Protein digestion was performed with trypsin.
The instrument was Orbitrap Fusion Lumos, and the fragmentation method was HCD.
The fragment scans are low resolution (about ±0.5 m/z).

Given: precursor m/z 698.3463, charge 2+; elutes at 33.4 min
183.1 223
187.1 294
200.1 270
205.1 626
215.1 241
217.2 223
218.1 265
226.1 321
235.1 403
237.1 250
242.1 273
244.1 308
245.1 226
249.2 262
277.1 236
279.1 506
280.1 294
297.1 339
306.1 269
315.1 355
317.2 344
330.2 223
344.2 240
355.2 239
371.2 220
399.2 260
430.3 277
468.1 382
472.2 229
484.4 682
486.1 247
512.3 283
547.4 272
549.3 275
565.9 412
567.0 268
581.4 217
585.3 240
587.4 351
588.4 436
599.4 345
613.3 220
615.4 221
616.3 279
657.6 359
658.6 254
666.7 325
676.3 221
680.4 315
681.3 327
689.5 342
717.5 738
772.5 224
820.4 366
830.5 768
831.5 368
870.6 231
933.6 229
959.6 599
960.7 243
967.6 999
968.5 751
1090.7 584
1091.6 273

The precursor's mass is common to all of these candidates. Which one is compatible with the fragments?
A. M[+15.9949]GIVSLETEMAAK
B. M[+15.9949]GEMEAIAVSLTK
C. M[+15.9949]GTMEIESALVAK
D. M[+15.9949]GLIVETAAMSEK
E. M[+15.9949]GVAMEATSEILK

Option C. Count of matched b and y ions: 3 for A, 2 for B, 11 for C, 2 for D and 1 for E.

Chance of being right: 99%
Assignments:
830.5 y8
717.5 y7
205.1 b2
959.6 y9
1090.7 y10
588.4 y6
831.5 y8 isotope
317.2 y3
689.5 parent-18^2+
187.1 b2-18
430.3 y4
1091.6 y10 isotope
200.1 y2-18
306.1 b3
218.1 y2
960.7 y9 isotope